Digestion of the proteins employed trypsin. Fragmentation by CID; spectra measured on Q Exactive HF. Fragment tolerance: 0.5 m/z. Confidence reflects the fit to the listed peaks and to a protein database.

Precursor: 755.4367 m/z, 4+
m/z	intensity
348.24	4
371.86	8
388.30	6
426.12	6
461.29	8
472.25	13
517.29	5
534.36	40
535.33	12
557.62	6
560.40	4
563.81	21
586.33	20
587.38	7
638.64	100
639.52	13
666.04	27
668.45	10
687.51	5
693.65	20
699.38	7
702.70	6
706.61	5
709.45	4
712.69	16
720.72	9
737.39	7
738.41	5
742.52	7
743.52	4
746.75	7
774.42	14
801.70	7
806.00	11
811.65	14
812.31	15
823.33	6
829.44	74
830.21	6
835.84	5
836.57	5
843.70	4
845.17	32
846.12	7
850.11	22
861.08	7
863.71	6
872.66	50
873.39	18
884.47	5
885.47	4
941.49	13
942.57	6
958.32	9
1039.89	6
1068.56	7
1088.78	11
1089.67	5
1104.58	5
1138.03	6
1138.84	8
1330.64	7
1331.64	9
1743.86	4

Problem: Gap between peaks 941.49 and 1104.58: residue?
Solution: A gap of 163.09 fits tyrosine (Y), residue mass 163.06.

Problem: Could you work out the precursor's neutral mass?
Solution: 3017.718 Da = 4 × (m/z − 1.00728).

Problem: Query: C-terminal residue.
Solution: The residue is arginine (R).

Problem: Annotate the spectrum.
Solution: {"472.25": "y4", "586.33": "y5 +N", "699.38": "y6 +I", "884.47": "y8 +QG", "941.49": "y9 +G", "1104.58": "y10 +Y", "1330.64": "y12 +PE", "666.04": "y12++", "709.45": "y13++ +S", "1743.86": "y16 +PQT", "872.66": "y16++", "1088.78": "y17++ +K[TMTpro]", "1138.03": "y18++ +V", "829.44": "y20+++ +PI", "534.36": "b2 +TK[TMTpro]", "843.70": "b5 +PIV", "638.64": "b6++ +K[TMTpro]", "801.70": "b9++ +PQT", "845.17": "b10++ +S", "958.32": "b12++ +PE", "1039.89": "b13++ +Y", "693.65": "b13+++", "712.69": "b14+++ +G", "774.42": "b16+++ +QG", "850.11": "b18+++ +IN", "517.29": "b2-NH3", "806.00": "b17-H2O+++", "535.33": "b2 13C", "587.38": "y5 13C", "942.57": "y9 13C"}

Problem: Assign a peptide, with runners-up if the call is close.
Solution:
- TK[TMTpro]PIVK[TMTpro]PQTSPEYGQGINPISR (prob. 99%)

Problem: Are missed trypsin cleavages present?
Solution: Missed cleavages: none.

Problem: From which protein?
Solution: Double-stranded RNA-binding protein Staufen homolog 1 (STAU1, O95793), residues 269 to 290.